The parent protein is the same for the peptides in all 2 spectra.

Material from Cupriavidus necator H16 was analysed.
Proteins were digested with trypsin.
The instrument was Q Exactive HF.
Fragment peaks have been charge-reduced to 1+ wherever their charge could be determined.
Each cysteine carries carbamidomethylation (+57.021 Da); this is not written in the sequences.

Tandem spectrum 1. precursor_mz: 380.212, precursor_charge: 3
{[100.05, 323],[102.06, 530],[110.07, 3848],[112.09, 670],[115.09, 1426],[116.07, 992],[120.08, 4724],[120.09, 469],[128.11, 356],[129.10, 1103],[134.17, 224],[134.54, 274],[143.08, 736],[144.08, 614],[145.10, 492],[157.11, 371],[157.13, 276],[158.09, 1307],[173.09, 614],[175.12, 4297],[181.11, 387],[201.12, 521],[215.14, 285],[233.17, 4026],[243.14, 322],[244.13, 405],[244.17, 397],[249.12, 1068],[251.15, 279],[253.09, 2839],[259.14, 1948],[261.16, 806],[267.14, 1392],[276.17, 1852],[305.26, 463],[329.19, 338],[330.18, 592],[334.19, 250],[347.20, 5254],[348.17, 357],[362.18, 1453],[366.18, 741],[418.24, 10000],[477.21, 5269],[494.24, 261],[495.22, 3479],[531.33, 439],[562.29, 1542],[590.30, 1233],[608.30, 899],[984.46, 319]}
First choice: Q(deam)LHDILAATR
Reliability: confident
Runners-up: -
Annotated peaks: {"175.12": "y_1", "276.17": "y_2", "347.20": "y_3", "418.24": "y_4", "531.33": "y_5", "243.14": "b_2", "495.22": "b_4", "608.30": "b_5", "157.11": "y_1-H2O", "158.09": "y_1-NH3", "259.14": "y_2-NH3", "329.19": "y_3-H2O", "330.18": "y_3-NH3", "362.18": "b_3-H2O", "477.21": "b_4-H2O", "590.30": "b_5-H2O", "102.06": "a_1", "215.14": "a_2", "115.09": "int. AA-CO", "143.08": "int. AA", "145.10": "int. AT-CO", "173.09": "int. AT", "244.13": "int. AAT", "251.15": "int. LH", "253.09": "int. HD", "366.18": "int. LHD", "110.07": "imm. H", "112.09": "imm. R-NH3"}

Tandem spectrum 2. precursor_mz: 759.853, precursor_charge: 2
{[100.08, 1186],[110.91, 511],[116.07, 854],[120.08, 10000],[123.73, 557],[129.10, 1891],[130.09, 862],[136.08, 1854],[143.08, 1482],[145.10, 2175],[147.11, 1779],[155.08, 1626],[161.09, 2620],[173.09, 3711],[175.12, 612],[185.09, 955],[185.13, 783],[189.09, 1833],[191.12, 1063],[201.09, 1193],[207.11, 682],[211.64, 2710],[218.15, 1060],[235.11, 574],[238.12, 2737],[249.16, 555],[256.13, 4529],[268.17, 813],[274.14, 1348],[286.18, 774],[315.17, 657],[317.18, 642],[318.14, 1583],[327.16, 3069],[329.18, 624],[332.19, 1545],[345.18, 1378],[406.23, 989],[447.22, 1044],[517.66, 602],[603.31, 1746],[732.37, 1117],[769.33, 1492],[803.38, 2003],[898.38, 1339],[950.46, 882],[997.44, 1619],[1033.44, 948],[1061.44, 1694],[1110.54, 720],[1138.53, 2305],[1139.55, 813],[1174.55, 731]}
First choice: ATTALYESM(ox)Q(deam)STAK
Reliability: confident
Runners-up: -
Annotated peaks: {"147.11": "y_1", "218.15": "y_2", "406.23": "y_4", "769.33": "y_7", "898.38": "y_8", "1061.44": "y_9", "1174.55": "y_10", "173.09": "b_2", "274.14": "b_3", "345.18": "b_4", "129.10": "y_1-H2O", "130.09": "y_1-NH3", "997.44": "y_9-CH4SO", "1110.54": "y_10-CH4SO", "155.08": "b_2-H2O", "256.13": "b_3-H2O", "327.16": "b_4-H2O", "603.31": "b_6-H2O", "732.37": "b_7-H2O", "145.10": "a_2", "317.18": "a_4", "268.17": "int. TAL-H2O", "286.18": "int. TAL", "136.08": "imm. Y"}

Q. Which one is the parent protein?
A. Phasin (phaP2, Q7WXD2).

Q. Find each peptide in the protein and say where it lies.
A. QLHDILAATR (86-95), ATTALYESMQSTAK (141-154).

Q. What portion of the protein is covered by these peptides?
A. 24 of its 188 residues (13%).